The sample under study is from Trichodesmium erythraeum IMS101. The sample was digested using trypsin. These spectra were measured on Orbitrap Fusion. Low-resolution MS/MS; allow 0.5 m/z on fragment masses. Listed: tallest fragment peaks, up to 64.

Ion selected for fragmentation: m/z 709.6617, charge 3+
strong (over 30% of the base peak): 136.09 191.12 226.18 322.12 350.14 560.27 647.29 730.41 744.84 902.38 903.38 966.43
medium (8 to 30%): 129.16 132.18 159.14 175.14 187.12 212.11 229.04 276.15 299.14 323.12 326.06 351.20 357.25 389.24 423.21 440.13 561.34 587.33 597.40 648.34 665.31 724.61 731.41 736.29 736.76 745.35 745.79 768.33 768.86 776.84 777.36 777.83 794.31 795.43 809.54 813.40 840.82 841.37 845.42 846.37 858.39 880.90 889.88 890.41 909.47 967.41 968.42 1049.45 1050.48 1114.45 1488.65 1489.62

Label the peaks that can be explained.
175.14,y1 +R
276.15,y2 +T
389.24,y3 +L
560.27,y5 +GN
647.29,y6 +S
794.31,y7 +M[Oxidation]
909.47,y8 +D
966.43,y9 +G
776.84,y14^2+
840.82,y15^2+ +K
889.88,y16^2+ +P
350.14,b2 +YW
322.12,a2
136.09,immonium Y
159.14,immonium W
795.43,y7 iso1
967.41,y9 iso1

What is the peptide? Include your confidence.
YWPKPNNNFGDM[Oxidation]SGNLTR, probability 99%

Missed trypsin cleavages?
None.

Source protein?
4-hydroxybenzoate brominase (decarboxylating) (Tery_3826, Q10Y04), residues 280 to 297.

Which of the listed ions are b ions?
b2.